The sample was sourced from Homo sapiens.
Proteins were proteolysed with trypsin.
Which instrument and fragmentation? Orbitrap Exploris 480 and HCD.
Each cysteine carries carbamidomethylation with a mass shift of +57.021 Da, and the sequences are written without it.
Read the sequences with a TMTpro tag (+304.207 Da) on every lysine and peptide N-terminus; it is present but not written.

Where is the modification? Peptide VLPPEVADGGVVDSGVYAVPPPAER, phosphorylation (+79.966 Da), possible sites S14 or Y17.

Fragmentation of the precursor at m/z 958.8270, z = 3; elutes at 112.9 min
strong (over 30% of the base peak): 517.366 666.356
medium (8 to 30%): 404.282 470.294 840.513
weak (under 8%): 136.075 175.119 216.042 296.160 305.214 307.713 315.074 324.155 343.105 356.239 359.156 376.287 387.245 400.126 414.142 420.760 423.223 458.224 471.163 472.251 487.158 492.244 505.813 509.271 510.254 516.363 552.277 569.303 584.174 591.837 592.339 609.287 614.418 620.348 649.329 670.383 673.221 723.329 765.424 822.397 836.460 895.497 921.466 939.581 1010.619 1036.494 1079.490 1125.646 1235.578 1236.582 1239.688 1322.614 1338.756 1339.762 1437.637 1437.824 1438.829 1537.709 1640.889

Looking at y9 at 1079.490 and y11 at 1235.578, the match is with Y17, not with S14. Y17 is the site: VLPPEVADGGVVDSGVY[Phospho]AVPPPAER.

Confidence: 99%
Identified fragments: Y immonium (136.08); y1 (175.12); Y(ph) immonium (216.04); intact tag (305.21); internal Y[Phospho]A (315.07); internal PPE (324.16); internal VY[Phospho] (343.11); internal VDSG (359.16); a1 (376.29); internal GVY[Phospho] (400.13); b1 (404.28); internal VY[Phospho]A (414.14); internal PPEV (423.22); internal GVY[Phospho]A (471.16); y4 (472.25); internal SGVY[Phospho] (487.16); internal PPPAE (492.24); b2 (517.37); y5-NH3 (552.28); y5 (569.30); y11-H2O++ (609.29); b3 (614.42); y6-NH3 (649.33); y6 (666.36); y7 (765.42); y8 (836.46); b5 (840.51); b6 (939.58); b7 (1010.62); y9 (1079.49); b8 (1125.65); y11 (1235.58); y11 isotope (1236.58); b10 (1239.69); y12 (1322.61); b11 (1338.76); b11 isotope (1339.76); y13 (1437.64); b12 (1437.82); b12 isotope (1438.83)